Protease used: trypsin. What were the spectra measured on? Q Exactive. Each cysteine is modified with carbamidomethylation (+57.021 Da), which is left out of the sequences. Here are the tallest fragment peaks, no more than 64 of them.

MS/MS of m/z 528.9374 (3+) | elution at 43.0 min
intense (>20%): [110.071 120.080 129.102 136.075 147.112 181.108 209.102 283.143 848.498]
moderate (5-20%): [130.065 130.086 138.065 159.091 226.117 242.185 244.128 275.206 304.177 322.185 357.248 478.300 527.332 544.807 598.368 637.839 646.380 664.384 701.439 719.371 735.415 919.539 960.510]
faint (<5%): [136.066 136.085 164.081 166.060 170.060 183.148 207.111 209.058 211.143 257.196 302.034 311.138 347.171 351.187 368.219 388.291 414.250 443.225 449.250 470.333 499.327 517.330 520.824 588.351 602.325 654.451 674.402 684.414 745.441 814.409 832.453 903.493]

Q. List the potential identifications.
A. FYADKGAWEELKK, firm, 99%

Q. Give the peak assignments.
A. 120.080 (imm. F), 129.102 (y1-H2O), 130.086 (y1-NH3), 136.075 (imm. Y), 147.112 (y1), 159.091 (imm. W), 257.196 (y2-H2O), 275.206 (y2), 283.143 (a2), 311.138 (b2), 388.291 (y3), 499.327 (y4-H2O), 517.330 (y4), 544.807 (y9++), 602.325 (y10++), 637.839 (y11++), 646.380 (y5), 719.371 (y12++), 832.453 (y6), 903.493 (y7), 960.510 (y8)